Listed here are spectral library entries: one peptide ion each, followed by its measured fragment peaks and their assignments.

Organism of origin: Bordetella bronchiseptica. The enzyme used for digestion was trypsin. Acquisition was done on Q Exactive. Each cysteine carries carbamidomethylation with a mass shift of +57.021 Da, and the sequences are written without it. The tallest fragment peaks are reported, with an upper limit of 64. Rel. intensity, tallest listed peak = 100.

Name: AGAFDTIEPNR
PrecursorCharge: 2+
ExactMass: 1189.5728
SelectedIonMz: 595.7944
mz,Relative,label
101.072,11,a2
102.056,3,E immonium
103.055,4,
104.464,3,
104.470,4,
110.072,16,
112.088,3,R-NH3 immonium
115.087,3,
120.081,100,F immonium
129.066,27,b2
129.103,10,
130.086,4,
136.076,12,
143.118,3,
147.113,8,
155.082,17,
157.134,14,
158.093,5,y1-NH3
159.113,6,
169.097,3,
169.133,4,
171.113,3,
175.119,21,y1
181.108,5,
185.128,5,
187.107,3,
187.144,4,internal-TI-CO
191.118,12,internal-AF-CO
197.128,4,internal-TI-H2O
199.181,8,
200.103,29,b3
212.103,5,internal-PN
215.138,4,internal-TI
219.113,5,internal-AF
227.176,7,
231.113,4,
235.108,6,internal-FD-CO
244.094,3,
253.094,3,
263.103,13,internal-FD
272.135,5,y2-NH3
283.144,4,
302.150,3,
312.155,3,
319.178,8,
334.140,4,internal-AFD
346.141,4,
369.188,16,y3-NH3
386.214,47,y3
497.248,6,y4-H2O
498.230,3,y4-NH3
515.259,24,y4
558.300,18,
628.341,22,y5
655.352,5,
729.390,34,y6
744.361,3,
818.417,3,
826.407,7,y7-H2O
827.397,4,y7-NH3
844.418,38,y7
965.484,5,
991.488,13,y8
1006.458,3,
Probability correct: 0.99

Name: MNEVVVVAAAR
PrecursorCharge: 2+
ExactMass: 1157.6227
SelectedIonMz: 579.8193
mz,Relative,label
101.072,13,
102.055,4,E immonium
104.053,42,M immonium
104.445,4,
110.072,12,
112.087,5,R-NH3 immonium
115.087,7,internal-AA-CO
116.071,3,
120.081,15,
129.102,5,
136.076,9,
142.123,6,
143.081,4,internal-AA
143.118,5,internal-VA-CO
158.093,9,y1-NH3
171.113,4,internal-VA
171.150,8,internal-VV-CO
175.119,31,y1
181.097,3,
183.113,3,
187.144,100,
198.087,3,
199.145,8,internal-VV
201.069,14,
201.123,8,
215.139,14,
216.044,5,
216.099,5,internal-NE-CO
218.095,4,a2
226.083,7,internal-NE-H2O
229.064,13,b2-NH3
242.150,8,internal-VAA
244.093,18,internal-NE
246.091,38,b2
251.103,6,
279.098,4,
298.212,6,internal-VVV
300.165,4,y3-NH3
317.192,5,y3
330.166,10,
333.187,4,
341.218,4,internal-VVAA
343.162,10,internal-NEV
345.085,5,
358.106,9,b3-NH3
369.249,3,internal-VVVA
369.696,3,
375.134,28,b3
388.231,14,y4
390.210,13,
429.182,9,
457.174,5,b4-NH3
470.253,3,
474.201,6,b4
487.300,20,y5
519.252,8,
586.368,39,y6
666.320,15,
685.436,62,y7
784.506,24,y8
829.383,16,
913.546,18,y9
944.409,36,
1027.585,6,y10
Probability correct: 0.99

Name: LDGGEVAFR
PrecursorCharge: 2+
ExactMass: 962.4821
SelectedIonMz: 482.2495
mz,Relative,label
101.071,15,
102.056,15,E immonium
103.055,6,
104.512,18,
104.519,7,
110.072,28,
112.087,13,R-NH3 immonium
115.051,8,internal-GG
115.087,13,
116.071,9,
120.081,100,F immonium
129.066,5,
129.103,38,
130.066,6,
130.086,17,
133.043,7,
136.076,31,
141.065,6,
141.102,6,
143.118,12,
147.113,17,
157.133,16,
158.092,21,y1-NH3
171.150,6,
173.056,6,internal-DG
173.129,14,
175.119,70,y1
183.113,36,
185.165,7,
187.071,9,internal-GE
191.118,17,internal-AF-CO
199.181,22,
201.123,46,a2
209.091,6,
215.139,12,
219.113,7,internal-AF
227.176,8,
229.118,32,b2
230.077,7,internal-DGG
233.165,11,
243.135,6,
244.093,14,internal-GGE
255.146,9,
305.160,11,y2-NH3
322.188,11,y2
359.121,6,internal-DGGE
375.500,5,
376.197,10,y3-NH3
393.224,18,y3
418.033,9,
418.080,7,
418.206,5,
423.226,6,
492.295,31,y4
531.286,7,
621.342,6,y5
646.319,13,
678.353,7,y6
703.374,8,
735.378,73,y7
744.381,11,
832.402,11,y8-H2O
833.386,6,y8-NH3
850.406,59,y8
Probability correct: 0.99

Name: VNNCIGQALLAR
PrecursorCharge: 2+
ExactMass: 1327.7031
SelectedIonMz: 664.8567
mz,Relative,label
101.071,10,Q immonium
104.414,6,
110.071,20,
115.087,6,
120.081,15,
127.087,6,
129.102,23,
130.065,6,
130.086,7,
132.076,13,
133.043,6,C(cam) immonium
136.075,18,
143.117,5,
147.112,12,
157.133,9,internal-AL-CO
158.092,5,y1-NH3
159.113,7,
169.097,14,
175.119,38,y1
184.071,6,
185.128,6,internal-AL
186.087,6,internal-GQ
186.124,9,a2
187.107,6,
197.091,9,b2-NH3
197.128,6,
214.118,43,b2
228.133,5,
229.093,8,internal-NN
229.129,7,y2-NH3
240.133,7,
246.125,6,
246.155,15,y2
251.151,11,
257.124,12,internal-GQA
275.080,8,internal-NC
285.155,6,
298.113,7,
302.080,6,
311.134,10,b3-NH3
328.160,11,b3
328.198,7,
342.212,6,y3-NH3
345.187,10,
356.192,8,
359.239,14,y3
373.116,7,
380.155,8,
389.124,7,internal-NNC
397.183,7,
448.218,5,
472.322,7,y4
543.358,14,y5
648.330,15,
657.338,6,
671.417,10,y6
728.439,100,y7
761.417,10,
841.526,37,y8
874.493,10,
1001.558,19,y9
1077.546,8,
1115.600,20,y10
1240.605,10,
Probability correct: 0.99

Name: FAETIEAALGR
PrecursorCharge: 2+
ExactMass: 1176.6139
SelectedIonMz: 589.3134
mz,Relative,label
102.055,6,E immonium
103.055,4,
104.389,2,
110.072,1,
116.070,2,
120.081,100,F immonium
129.102,2,
136.075,3,
143.117,5,internal-LG-CO
155.081,2,
157.109,1,y1-H2O
158.092,4,y1-NH3
169.134,2,
171.112,3,internal-LG
172.107,1,
173.092,3,internal-AE-CO
175.119,11,y1
185.092,3,
187.144,7,internal-TI-CO
191.118,41,a2
195.076,3,
197.128,2,internal-TI-H2O
201.087,6,internal-AE
203.102,2,internal-ET-CO
207.111,1,
213.087,9,internal-ET-H2O
215.113,4,y2-NH3
215.138,3,internal-TI
219.112,37,b2
231.097,4,internal-ET
232.140,7,y2
243.133,4,internal-IE
245.128,2,
272.123,3,internal-EAA
280.165,2,
284.123,5,internal-AET-H2O
287.175,1,
302.133,6,internal-AET
308.159,2,
314.170,2,internal-IEA
320.159,2,a3
326.170,4,
328.196,3,y3-NH3
345.223,5,y3
348.153,5,b3
385.208,1,internal-IEAA
397.207,2,
399.235,2,y4-NH3
415.224,1,
416.261,9,y4
431.189,6,b4-H2O
449.203,4,b4
487.297,22,y5
526.253,1,
544.271,2,b5-H2O
598.326,4,y6-H2O
616.340,40,y6
642.322,1,
706.318,1,
729.424,21,y7
830.471,25,y8
941.505,4,y9-H2O
959.513,20,y9
1030.551,8,y10
Probability correct: 0.99